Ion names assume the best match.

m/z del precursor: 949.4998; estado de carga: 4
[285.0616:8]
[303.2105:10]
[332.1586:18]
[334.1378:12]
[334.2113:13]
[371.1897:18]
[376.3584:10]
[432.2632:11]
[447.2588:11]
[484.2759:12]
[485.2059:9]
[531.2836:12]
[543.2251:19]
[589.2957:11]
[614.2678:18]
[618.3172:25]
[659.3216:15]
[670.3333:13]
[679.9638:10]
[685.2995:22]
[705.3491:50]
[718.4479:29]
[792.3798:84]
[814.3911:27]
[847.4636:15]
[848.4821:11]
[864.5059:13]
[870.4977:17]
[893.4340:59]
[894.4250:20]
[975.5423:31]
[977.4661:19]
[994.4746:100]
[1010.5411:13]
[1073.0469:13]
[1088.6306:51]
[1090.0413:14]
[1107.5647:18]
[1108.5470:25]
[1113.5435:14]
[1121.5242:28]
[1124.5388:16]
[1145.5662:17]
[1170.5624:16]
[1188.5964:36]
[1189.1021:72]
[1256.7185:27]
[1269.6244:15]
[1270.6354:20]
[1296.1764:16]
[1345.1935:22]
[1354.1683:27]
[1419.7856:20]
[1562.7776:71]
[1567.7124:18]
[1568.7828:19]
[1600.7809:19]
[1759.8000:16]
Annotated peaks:
531.2836	y4
618.3172	y5 +S
705.3491	y6 +S
792.3798	y7 +S
893.4340	y8 +T
994.4746	y9 +T
1107.5647	y10 +I
1562.7776	y15
1188.5964	y22^2+
1354.1683	y25^2+ +PAY
718.4479	b6
975.5423	b8 +EQ
1088.6306	b9 +L
1256.7185	b11 +PA
1419.7856	b12 +Y
332.1586	int(PAY)
371.1897	int(IEQ)
484.2759	int(IIEQ)
1189.1021	y22^2+ M+1
Matches:
1. LKYSIIEQLPAYPTLFSMHPTTGVITTSSSQLDR, probability 0.90
Elemental formula: C171H272N42O53S
Backbone bonds with an ion: 13 of 33
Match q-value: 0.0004
Stretches of unproven order: L1-I6, E7-Q8, P10-A11, P13-H19, P20-V24, Q31-R34

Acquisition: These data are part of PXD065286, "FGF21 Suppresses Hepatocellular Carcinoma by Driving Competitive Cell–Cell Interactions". The sample originates from Canis lupus familiaris. Protease used: trypsin. These spectra were measured on Q Exactive.